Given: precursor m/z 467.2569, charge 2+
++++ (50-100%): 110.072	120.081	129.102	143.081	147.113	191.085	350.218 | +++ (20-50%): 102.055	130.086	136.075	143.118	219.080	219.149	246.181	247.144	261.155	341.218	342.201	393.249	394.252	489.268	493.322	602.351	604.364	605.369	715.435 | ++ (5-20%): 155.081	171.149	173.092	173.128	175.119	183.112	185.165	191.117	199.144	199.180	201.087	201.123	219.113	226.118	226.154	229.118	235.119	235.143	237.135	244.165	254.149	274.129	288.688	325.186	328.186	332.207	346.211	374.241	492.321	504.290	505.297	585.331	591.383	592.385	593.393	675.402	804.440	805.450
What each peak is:
147.113,y1 +K
261.155,y2 +N
374.241,y3 +L
489.268,y4 +D
602.351,y5 +L
715.435,y6 +L
219.080,b2 +SM
129.102,y1-H2O
130.086,y1-NH3
191.085,a2
342.201,LLD internal
First choice: SMLLDLNK (99%)
Chemical formula: C40H72N10O13S
Precursor mass error: -0.9 ppm
Measured neutral mass: 932.499 Da
Stretches of unproven order: S1-M2

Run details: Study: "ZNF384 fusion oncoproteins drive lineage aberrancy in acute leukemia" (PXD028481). Organism: Homo sapiens. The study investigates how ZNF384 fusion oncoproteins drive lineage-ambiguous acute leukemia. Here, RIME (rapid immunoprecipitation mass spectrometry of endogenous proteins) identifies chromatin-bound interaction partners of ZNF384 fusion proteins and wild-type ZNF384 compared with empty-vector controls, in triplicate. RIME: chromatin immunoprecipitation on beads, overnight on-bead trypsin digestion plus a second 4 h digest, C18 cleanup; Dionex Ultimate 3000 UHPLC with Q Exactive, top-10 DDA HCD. Sample conditions: extract: RIME chromatin immunoprecipitation. Digestion of the proteins employed trypsin. Fragmentation was carried out by HCD, with Q Exactive as the instrument.